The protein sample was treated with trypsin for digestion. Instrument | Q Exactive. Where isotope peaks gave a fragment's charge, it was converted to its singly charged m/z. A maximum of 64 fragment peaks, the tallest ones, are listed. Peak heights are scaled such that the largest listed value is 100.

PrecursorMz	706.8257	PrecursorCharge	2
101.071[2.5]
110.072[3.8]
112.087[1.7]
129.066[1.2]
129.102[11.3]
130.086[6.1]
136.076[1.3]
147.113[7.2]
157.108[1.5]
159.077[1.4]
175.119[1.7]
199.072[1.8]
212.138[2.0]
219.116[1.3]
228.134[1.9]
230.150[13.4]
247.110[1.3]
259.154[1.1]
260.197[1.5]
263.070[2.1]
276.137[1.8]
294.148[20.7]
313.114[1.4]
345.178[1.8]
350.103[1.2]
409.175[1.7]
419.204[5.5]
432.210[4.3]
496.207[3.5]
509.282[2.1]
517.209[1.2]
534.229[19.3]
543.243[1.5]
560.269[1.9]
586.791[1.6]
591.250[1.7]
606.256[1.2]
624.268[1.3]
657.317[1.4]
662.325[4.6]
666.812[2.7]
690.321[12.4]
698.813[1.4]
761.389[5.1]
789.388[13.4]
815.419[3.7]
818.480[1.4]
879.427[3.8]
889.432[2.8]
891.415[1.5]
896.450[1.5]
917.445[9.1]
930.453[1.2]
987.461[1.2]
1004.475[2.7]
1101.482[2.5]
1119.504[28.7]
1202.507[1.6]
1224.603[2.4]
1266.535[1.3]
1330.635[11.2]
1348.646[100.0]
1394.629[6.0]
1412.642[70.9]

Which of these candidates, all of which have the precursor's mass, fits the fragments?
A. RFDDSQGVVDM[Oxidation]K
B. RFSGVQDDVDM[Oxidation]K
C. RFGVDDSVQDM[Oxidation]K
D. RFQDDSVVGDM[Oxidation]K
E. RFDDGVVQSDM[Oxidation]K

E (RFDDGVVQSDM[Oxidation]K).

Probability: 99%
Labelled peaks:
y1 147.113
y2 294.148
y3 409.175
y4 496.207
y5 624.268
y8 879.427
b3 419.204
b4 534.229
b5 591.250
b6 690.321
b7 789.388
b8 917.445
b9 1004.475
b10 1119.504
b11 1266.535
y1-H2O 129.102
y1-NH3 130.086
y2-CH4SO 230.150
y2-H2O 276.137
y3-CH4SO 345.178
y4-CH4SO 432.210
y5-CH4SO 560.269
y5-H2O 606.256
y9-CH4SO 930.453
b4-NH3 517.209
b9-NH3 987.461
a6 662.325
a7 761.389
parent 1412.642
int(SDM[Oxidation]) 350.103
immonium Q 101.071
immonium R-NH3 112.087